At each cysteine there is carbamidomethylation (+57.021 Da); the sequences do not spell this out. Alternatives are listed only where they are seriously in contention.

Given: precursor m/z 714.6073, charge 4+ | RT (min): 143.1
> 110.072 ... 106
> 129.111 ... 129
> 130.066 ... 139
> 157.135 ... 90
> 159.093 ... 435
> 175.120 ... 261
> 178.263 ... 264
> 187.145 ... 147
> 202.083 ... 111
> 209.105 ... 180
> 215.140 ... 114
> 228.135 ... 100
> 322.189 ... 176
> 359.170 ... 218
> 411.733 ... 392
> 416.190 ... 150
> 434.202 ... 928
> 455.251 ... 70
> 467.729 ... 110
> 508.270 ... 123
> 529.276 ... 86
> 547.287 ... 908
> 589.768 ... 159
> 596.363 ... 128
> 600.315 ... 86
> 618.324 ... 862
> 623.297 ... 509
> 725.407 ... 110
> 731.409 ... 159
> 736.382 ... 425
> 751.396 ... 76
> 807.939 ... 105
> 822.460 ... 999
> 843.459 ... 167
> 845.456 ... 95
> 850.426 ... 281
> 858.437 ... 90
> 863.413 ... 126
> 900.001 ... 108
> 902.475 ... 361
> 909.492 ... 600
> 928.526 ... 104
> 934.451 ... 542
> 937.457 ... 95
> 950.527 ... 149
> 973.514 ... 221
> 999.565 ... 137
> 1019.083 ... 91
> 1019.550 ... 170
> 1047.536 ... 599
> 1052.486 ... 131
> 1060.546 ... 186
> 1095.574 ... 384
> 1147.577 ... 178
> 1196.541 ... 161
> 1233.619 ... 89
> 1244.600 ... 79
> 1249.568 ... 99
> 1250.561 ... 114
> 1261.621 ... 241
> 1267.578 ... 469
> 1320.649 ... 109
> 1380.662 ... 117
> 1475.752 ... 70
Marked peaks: 175.120 y1; 434.202 y4; 547.287 y5; 618.324 y6; 731.409 y7; 845.456 y8; 902.475 y9; 973.514 y10; 1060.546 y11; 1147.577 y12; 1261.621 y13; 1475.752 y15; 209.105 b2; 322.189 b3; 508.270 b4; 623.297 b5; 736.382 b6; 850.426 b7; 937.457 b8; 1052.486 b9; 1196.541 b11; 1267.578 b12; 1380.662 b13; 359.170 y3-18; 416.190 y4-18; 529.276 y5-18; 600.315 y6-18; 1244.600 y13-17; 589.768 b11-18^2; 1249.568 b12-18; 1250.561 b12-17; 187.145 IT-28 internal; 202.083 NS internal; 215.140 IT internal; 228.135 LN internal; 110.072 immonium H; 159.093 immonium W
Leading candidate: HALWDLNSDSGAITLNSSAGNLAIGSDR, probability 0.99
Mods: none | Theoretical neutral mass: 2854.3846 Da | Intensity explained: 60% | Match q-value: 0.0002 | Protein: Hypothetical conserved protein (RHE_PA00136, Q2K2M2) | Observed mass: 2854.400 Da | Order not fixed by the main ion series: H1-A2, S10-G11, T14-L15, G25-D27

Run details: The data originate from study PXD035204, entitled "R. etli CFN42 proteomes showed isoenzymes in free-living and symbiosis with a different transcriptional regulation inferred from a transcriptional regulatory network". Taxon: Rhizobium etli CFN 42. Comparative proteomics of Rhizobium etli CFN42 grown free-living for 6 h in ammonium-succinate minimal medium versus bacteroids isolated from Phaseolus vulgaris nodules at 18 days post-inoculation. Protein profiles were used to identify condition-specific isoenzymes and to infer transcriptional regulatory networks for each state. Recorded for this sample: strain: CFN42; material: bacteroids from root nodules; setting: symbiosis with Phaseolus vulgaris; time: 18 days post-inoculation. The enzyme used for digestion was trypsin. Fragmentation: HCD; instrument: LTQ.